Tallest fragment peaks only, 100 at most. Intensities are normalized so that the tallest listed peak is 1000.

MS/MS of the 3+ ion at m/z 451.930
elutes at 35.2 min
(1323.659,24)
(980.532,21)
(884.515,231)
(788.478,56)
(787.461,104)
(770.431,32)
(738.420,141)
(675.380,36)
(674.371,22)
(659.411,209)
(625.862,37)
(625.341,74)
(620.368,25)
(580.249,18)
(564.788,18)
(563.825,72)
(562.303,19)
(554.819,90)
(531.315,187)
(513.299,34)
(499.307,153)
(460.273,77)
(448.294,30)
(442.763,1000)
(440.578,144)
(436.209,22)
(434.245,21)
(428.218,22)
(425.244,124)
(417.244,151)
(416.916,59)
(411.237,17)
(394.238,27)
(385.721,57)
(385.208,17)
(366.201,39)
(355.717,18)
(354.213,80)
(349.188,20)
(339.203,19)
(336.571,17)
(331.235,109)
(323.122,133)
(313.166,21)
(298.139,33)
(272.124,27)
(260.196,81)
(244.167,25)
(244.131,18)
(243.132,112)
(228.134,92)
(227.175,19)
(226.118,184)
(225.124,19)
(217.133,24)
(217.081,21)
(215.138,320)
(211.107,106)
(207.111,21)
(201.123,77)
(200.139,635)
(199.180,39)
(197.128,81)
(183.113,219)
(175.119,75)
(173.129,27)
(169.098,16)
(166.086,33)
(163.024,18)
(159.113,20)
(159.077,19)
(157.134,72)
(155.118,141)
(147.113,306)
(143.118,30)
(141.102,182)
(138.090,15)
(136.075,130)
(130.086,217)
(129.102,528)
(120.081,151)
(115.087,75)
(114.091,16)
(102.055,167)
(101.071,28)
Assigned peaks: 101.071 -> immonium Q, 102.055 -> immonium E, 129.102 -> y_1-H2O, 130.086 -> y_1-NH3, 147.113 -> y_1, 200.139 -> a_2, 215.138 -> internal LE-CO, 225.124 -> internal LE-H2O, 226.118 -> internal PQ, 228.134 -> b_2, 243.132 -> internal LE, 260.196 -> y_2, 272.124 -> internal AEA, 331.235 -> y_3, 339.203 -> internal LPQ, 354.213 -> internal PQK, 385.208 -> internal AEAL, 385.721 -> y_7-NH3^2+, 394.238 -> y_7^2+, 434.245 -> y_8-NH3^2+, 442.763 -> y_8^2+, 460.273 -> y_4, 499.307 -> y_9^2+, 513.299 -> y_5-H2O, 531.315 -> y_5, 554.819 -> y_10-H2O^2+, 563.825 -> y_10^2+, 620.368 -> y_11^2+, 659.411 -> y_6, 770.431 -> y_7-NH3, 787.461 -> y_7, 884.515 -> y_8
Best match: [Carbamyl]-ALELPQKAEALK, 99%
PTMs: carbamylation on the N-terminus | Theoretical neutral mass: 1352.7664 Da | Share of listed intensity explained: 64% | Bonds covered: 11 of 11 | Protein: Apolipoprotein B-100 (APOB, P04114) | Protein positions: 2456-2467 | Organism: Homo sapiens

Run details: The sample derives from Homo sapiens. Conditions of this sample: material: extracellular vesicles from monocyte-derived macrophages. Method used for fragmentation: HCD.